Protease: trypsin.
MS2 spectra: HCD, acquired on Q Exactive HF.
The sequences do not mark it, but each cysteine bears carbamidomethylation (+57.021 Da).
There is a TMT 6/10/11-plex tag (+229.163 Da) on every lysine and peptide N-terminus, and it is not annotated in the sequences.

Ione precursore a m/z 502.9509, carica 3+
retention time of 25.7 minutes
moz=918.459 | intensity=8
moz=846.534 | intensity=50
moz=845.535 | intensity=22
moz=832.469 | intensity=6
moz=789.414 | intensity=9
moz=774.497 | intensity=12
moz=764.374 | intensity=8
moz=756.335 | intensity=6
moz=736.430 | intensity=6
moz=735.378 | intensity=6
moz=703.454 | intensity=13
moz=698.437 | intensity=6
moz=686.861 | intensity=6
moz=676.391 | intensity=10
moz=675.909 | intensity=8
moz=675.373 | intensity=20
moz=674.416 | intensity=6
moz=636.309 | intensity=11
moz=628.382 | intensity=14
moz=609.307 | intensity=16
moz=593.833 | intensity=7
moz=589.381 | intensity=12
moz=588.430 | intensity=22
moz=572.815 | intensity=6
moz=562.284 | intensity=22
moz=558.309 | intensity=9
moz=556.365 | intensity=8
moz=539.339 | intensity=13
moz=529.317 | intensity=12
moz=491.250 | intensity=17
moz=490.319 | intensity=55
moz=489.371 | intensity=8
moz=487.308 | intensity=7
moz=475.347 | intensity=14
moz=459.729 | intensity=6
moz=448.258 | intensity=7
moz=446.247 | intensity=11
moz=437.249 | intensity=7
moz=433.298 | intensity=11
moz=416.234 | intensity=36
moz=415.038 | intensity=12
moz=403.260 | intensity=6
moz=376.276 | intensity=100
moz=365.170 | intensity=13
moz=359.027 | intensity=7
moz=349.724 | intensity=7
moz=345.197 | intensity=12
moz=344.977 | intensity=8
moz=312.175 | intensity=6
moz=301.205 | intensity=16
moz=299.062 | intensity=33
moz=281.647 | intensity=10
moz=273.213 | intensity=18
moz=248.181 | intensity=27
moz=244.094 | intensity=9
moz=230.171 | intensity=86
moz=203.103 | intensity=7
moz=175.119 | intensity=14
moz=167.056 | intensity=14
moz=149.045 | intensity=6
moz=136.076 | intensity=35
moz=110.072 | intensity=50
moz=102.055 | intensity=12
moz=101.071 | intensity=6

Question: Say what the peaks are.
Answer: 376.276: y1 | 490.319: y2 | 589.381: y3 | 832.469: y5 | 491.250: b2 | 562.284: b3 | 675.373: b4 | 789.414: b5 | 918.459: b6 | 102.055: immonium E | 230.171: tag ion

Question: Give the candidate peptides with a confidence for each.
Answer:
- M[+15.9949]NALNEVNK	0.99

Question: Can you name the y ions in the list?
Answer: y1, y2, y3 and y5.

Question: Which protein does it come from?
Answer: ubiquitinyl hydrolase 1 (Usp9x, A0A0G2K2C7), residues 352 to 360.